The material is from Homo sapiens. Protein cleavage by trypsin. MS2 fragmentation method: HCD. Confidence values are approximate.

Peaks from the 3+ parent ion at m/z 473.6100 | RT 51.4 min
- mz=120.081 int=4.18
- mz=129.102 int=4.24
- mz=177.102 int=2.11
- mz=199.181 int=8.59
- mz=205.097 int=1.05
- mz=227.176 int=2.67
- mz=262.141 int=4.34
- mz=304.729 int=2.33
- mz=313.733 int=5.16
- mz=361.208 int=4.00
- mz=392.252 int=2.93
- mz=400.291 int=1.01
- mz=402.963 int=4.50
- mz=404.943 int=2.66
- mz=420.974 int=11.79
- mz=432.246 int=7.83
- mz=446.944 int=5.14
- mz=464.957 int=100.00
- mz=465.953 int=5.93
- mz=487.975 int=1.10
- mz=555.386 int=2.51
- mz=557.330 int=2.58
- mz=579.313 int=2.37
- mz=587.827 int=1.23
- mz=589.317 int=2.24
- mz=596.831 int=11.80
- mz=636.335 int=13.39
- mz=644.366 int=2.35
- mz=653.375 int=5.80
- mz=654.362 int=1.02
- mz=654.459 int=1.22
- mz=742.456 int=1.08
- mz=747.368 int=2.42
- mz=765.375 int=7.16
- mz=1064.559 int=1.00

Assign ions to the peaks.
imm. F 120.081
y1-H2O 129.102
a2 199.181
b2 227.176
y2 262.141
y3 361.208
b7++ 392.252
y4 432.246
b5 555.386
y5 579.313
y11-H2O++ 587.827
y11++ 596.831
y6 636.335
y12-H2O++ 644.366
y12++ 653.375
b6 654.459
y7-H2O 747.368
y7 765.375
y10 1064.559

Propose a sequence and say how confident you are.
LIKLSVEGFAVDK, probability 90%

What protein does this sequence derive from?
Puromycin-sensitive aminopeptidase (NPEPPS, P55786), residues 851 to 863.

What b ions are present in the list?
b2, b5, b6 and b7.

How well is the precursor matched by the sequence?
Referenced to the computed m/z of 473.6133, the error is -7.0 ppm.